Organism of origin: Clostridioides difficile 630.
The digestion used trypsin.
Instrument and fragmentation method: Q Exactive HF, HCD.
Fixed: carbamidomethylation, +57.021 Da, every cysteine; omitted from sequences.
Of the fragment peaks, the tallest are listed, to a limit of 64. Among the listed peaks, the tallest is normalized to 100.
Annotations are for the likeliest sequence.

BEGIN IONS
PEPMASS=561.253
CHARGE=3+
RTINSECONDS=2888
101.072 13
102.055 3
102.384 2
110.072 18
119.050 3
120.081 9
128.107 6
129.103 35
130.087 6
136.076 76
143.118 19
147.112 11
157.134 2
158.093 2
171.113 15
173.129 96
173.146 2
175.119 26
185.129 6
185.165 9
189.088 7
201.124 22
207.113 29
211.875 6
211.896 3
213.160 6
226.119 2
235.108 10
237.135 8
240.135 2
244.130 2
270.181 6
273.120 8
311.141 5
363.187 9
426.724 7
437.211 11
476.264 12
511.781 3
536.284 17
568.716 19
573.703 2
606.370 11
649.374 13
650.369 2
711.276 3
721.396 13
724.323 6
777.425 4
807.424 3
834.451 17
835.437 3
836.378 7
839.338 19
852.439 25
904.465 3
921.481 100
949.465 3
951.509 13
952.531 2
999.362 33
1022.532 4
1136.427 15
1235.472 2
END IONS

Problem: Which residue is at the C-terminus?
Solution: That is arginine (R).

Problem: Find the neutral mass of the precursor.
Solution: Neutral mass: 1680.737 Da; formula: (m/z − 1.00728) × 3.

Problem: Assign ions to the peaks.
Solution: 175.119: y1, 711.276: y5, 839.338: y7, 999.362: y8, 1136.427: y9, 568.716: y9^2, 724.323: y12^2, 235.108: b2, 158.093: y1-NH3, 207.113: a2, 110.072: imm. H, 136.076: imm. Y

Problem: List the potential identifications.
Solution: YALVVHCGACMMNR, probability 99%

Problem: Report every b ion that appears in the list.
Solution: b2.

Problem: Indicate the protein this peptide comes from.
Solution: ATP/GTP-binding protein (CD630_21540, Q185U1), residues 349 to 362.

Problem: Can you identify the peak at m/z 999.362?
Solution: The signal at m/z 999.362 corresponds to y8, namely the last 8 residues (CGACMMNR), charge 1+.

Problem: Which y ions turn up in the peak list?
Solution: y1, y5, y7, y8, y9 and y12.